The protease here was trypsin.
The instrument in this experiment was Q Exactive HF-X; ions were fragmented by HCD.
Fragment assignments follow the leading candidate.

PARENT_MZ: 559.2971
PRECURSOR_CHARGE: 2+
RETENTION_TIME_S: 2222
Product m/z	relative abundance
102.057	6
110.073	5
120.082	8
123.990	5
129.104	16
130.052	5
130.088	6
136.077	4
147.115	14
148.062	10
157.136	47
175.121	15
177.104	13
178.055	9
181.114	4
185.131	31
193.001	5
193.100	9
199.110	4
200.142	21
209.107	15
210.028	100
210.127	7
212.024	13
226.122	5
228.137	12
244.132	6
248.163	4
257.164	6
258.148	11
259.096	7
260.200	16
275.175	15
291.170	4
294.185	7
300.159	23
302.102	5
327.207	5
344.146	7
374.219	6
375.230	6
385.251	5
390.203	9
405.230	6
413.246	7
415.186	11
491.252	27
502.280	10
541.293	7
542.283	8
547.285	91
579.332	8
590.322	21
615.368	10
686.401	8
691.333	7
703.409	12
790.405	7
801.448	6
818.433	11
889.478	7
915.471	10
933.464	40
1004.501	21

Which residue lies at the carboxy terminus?
That is lysine (K).

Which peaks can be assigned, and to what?
147.115 [y1], 275.175 [y2], 390.203 [y3], 491.252 [y4], 590.322 [y5], 703.409 [y6], 818.433 [y7], 933.464 [y8], 1004.501 [y9], 185.131 [b2], 300.159 [b3], 415.186 [b4], 129.104 [y1-H2O], 130.088 [y1-NH3], 257.164 [y2-H2O], 258.148 [y2-NH3], 157.136 [a2], 302.102 [ADD internal]

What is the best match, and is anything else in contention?
LADDLVTDQK, probability 99%
Probable co-eluting peptide: GFNDALQAQR/2 at m/z 560.29, with 175.121 [y1], 374.219 [y3], 502.280 [y4], 615.368 [y5], 686.401 [y6], 915.471 [y8]